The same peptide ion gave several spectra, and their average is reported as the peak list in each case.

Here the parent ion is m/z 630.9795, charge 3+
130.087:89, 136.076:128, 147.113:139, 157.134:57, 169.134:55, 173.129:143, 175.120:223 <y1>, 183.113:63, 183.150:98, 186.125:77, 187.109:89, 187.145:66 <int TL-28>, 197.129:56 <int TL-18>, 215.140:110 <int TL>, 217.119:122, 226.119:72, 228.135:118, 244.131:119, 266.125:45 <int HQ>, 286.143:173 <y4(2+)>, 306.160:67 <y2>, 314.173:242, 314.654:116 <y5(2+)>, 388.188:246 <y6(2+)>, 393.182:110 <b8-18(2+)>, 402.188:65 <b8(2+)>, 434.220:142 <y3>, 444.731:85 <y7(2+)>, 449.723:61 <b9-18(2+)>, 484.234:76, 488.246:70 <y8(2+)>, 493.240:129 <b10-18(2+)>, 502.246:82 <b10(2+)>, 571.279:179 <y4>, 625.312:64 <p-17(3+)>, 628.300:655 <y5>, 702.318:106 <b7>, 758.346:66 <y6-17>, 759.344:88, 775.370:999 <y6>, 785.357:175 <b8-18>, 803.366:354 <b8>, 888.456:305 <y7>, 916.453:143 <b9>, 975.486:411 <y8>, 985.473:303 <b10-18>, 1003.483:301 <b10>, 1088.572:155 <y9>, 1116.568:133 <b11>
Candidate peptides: {"NDRTGTGTLSIFGHQMR": "99%"}
PTMs: none; Monoisotopic mass: 1889.9166 Da; Intensity explained: 78%; Cleavages seen: 10 of 16; Source protein: Thymidylate synthase (thyA, P0A884); Location: 19-35; Species: Escherichia coli

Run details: organism=Escherichia coli. Fragmentation used: HCD.